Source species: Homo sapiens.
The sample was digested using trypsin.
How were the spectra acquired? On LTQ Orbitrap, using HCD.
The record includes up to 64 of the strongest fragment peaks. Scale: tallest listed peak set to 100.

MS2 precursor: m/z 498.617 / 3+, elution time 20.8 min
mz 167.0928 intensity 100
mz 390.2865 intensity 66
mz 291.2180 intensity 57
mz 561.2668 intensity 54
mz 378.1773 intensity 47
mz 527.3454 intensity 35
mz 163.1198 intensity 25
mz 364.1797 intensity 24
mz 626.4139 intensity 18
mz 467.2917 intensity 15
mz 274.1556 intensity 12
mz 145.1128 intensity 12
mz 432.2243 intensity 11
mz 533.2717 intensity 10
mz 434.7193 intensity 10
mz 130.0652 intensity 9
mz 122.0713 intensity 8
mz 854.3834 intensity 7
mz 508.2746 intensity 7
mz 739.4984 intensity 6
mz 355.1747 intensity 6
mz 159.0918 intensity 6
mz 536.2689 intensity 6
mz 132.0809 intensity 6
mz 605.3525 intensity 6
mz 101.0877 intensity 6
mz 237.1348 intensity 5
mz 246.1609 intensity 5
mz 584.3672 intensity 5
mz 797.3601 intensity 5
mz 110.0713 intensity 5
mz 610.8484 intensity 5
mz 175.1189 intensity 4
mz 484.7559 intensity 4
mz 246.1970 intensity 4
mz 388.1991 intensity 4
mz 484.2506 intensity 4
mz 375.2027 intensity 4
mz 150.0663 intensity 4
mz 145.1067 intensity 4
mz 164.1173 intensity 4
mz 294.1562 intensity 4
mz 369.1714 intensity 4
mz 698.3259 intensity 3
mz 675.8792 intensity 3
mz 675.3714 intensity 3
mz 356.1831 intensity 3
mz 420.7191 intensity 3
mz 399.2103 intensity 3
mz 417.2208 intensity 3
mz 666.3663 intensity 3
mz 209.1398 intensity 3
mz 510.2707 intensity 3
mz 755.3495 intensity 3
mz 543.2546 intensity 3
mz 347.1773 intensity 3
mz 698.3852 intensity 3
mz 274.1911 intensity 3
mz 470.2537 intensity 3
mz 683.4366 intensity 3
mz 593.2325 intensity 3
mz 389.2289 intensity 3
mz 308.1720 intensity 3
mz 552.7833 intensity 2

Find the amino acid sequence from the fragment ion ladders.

The precursor at m/z 498.617, charge 3+, has a neutral mass of 1492.829 Da.

Beginning at water plus a proton (19.018), read the y ions from the C-terminus:
y1 291.2180: +272.2002 = K(+144.10)
y2 390.2865: +99.0685 = V
y3 527.3454: +137.0589 = H
y4 626.4139: +99.0685 = V
y5 739.4984: +113.0845 = L/I
Last y -> MH+ (whole peptide): 754.34 = residues left unassigned

b-ion ladder, read starting at the N-terminus, from a single proton (1.007):
b1 274.1556: +273.1483 = E with the terminal +144.10
b2 375.2027: +101.0471 = T
b3 432.2243: +57.0216 = G
b4 561.2668: +129.0425 = E
b5 755.3495: +194.0827 = H(+57.02)

Matched to [iTRAQ4plex]-ETGEH[Carbamidomethyl]LVHVK[iTRAQ4plex], 1492.824 Da calc. Telling L from I takes more than these masses.

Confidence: 90%
Peak identities: 110.0713 = imm. H, 209.1398 = VH-CO internal, 237.1348 = VH internal, 246.1609 = a1, 274.1556 = b1, 274.1911 = y1-NH3, 291.2180 = y1, 308.1720 = H[Carbamidomethyl]L internal, 369.1714 = b5-H2O++, 375.2027 = b2, 378.1773 = b5++, 390.2865 = y2, 432.2243 = b3, 434.7193 = b6++, 467.2917 = y6++, 484.2506 = b7++, 484.7559 = b7++ 13C, 527.3454 = y3, 533.2717 = a4, 543.2546 = b4-H2O, 552.7833 = b8++, 561.2668 = b4, 610.8484 = y9++, 626.4139 = y4, 739.4984 = y5, 755.3495 = b5